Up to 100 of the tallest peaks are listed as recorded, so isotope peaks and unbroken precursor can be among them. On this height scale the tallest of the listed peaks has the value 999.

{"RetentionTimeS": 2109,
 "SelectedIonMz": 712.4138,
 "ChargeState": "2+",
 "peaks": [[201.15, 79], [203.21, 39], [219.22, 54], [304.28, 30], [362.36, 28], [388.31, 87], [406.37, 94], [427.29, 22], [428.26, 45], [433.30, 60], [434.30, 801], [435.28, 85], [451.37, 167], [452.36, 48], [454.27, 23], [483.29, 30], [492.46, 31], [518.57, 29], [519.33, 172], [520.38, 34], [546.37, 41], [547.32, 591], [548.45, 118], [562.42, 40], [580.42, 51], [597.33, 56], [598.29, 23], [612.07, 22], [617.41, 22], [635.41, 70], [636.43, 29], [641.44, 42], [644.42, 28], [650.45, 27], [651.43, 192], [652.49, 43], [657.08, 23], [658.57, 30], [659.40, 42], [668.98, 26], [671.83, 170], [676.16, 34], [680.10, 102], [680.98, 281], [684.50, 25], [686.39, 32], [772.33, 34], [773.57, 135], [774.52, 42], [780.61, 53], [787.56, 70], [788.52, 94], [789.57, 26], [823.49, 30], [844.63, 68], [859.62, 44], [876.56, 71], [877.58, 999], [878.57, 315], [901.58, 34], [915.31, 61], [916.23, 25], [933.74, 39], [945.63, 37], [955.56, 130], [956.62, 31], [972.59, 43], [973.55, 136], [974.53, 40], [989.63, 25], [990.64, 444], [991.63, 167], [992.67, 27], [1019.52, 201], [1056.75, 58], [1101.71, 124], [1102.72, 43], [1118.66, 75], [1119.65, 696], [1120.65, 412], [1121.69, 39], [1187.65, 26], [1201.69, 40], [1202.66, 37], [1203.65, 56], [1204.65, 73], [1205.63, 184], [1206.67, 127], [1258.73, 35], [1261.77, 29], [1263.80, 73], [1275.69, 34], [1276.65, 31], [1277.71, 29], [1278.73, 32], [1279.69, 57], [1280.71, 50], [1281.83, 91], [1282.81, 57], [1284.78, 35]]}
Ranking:
#1 (+304.21)-ELPEAEK(+304.21)	98%
Modified residues: an iTRAQ 8-plex tag on the N-terminus and an iTRAQ 8-plex tag on K7
Calculated mass: 1422.8180 Da
Precursor mass error: -3.5 ppm
Backbone bonds with an ion: 6 of 6
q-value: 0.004
Neutral mass: 1422.813 Da
Stretches of unproven order: none
Fragment ions: 406.37 a1 | 434.30 b1 | 435.28 b1 iso1 | 451.37 y1 | 452.36 y1 iso1 | 519.33 a2 | 547.32 b2 | 548.45 b2 iso1 | 562.42 y2-H2O | 580.42 y2 | 644.42 b3 | 651.43 y3 | 652.49 y3 iso1 | 773.57 b4 | 774.52 b4 iso1 | 844.63 b5 | 859.62 y5-H2O | 877.58 y5 | 878.57 y5 iso1 | 955.56 b6-H2O | 956.62 b6-H2O iso1 | 972.59 y6-H2O | 973.55 b6 | 974.53 b6 iso1 | 990.64 y6 | 991.63 y6 iso1

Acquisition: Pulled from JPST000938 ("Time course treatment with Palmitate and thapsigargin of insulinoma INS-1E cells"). In terms of species, the sample is from Rattus rattus. Conditions of this sample: material: INS-1E insulinoma cells; strain: INS-1E. Enzymatic digestion was performed using trypsin. These are CID spectra acquired on LTQ Orbitrap Velos. Fragment masses are of low resolution, good to about 0.5 m/z.